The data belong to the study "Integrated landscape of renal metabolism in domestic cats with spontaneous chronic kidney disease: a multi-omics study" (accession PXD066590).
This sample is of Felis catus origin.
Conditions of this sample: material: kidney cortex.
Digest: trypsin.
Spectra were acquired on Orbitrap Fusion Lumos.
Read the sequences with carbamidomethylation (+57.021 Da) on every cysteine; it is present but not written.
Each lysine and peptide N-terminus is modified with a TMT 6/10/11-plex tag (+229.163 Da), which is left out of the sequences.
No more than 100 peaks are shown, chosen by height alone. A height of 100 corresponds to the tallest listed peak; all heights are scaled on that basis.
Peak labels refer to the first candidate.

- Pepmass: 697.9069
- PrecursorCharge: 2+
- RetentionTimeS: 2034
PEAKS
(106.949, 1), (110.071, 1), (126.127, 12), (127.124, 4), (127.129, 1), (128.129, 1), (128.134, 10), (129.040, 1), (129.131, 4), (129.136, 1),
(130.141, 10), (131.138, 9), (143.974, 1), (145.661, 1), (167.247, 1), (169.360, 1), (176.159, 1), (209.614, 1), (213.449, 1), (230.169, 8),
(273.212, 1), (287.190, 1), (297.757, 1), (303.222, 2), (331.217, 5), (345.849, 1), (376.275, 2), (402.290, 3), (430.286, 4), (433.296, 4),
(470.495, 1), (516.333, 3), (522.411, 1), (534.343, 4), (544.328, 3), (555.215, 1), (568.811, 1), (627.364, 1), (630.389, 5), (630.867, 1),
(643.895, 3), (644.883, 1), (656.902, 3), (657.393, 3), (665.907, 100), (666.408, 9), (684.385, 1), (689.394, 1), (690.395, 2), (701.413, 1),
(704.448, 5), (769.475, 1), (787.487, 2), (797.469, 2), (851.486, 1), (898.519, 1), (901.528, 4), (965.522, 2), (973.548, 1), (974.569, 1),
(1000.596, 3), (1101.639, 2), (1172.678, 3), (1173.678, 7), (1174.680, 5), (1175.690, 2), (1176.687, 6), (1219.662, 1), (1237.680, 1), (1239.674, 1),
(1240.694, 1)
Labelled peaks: y1 +K (376.275), y2 +G (433.296), y3 +T (534.343), y5 +GL (704.448), y6 +M(+15.99) (851.486), y7 +N (965.522), b1 +T (331.217), b2 +V (430.286), b3 +N (544.328), y6-CH4SO (787.487), y7-CH4SO (901.528), y8-CH4SO (1000.596), b4-CH4SO (627.364), b5-CH4SO (684.385), b6-CH4SO (797.469), b7-CH4SO (898.519), a1 (303.222), a2 (402.290), a3 (516.333), precursor-CH4SO^2 (665.907), precursor-NH3^2 (689.394), intact tag (230.169), reporter (126.127), reporter (127.124), reporter (127.129), reporter (128.129), reporter (128.134), reporter (129.131), reporter (129.136), reporter (130.141), reporter (131.138), precursor-CH4SO^2 13C (666.408)
Proposed peptides:
1. TVNM(+15.99)GLTGK (near certain, 99%)
PTMs: oxidation on M4
Molecular formula: C54[13C]8H109N13[15N]2O18S
Mass error: -0.9 ppm
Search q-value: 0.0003
Source protein: Acyl-CoA dehydrogenase family member 9 (ACAD9, A0ABI7WV24)
Protein positions: 478-486
Organism: Felis catus
Precursor neutral mass: 1393.799 Da